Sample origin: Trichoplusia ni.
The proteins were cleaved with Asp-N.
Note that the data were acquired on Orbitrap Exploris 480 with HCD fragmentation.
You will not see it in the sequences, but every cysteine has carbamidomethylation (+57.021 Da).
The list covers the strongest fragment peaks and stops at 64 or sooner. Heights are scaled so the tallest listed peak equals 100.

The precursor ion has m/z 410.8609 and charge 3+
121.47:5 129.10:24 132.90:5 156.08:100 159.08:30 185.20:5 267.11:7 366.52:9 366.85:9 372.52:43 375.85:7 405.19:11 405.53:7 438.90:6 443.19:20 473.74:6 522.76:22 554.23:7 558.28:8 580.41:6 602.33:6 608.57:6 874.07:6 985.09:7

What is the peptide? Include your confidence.
DAKRSTESAEH
Assignment confidence: very strong

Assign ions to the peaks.
ion	m/z
y1	156.08
a2	159.08
y2-H2O	267.11
y10^3	372.52
precursor-NH3^3	405.19
y4	443.19
b9^2	473.74
y9^2	522.76
y5-H2O	554.23
y10^2	558.28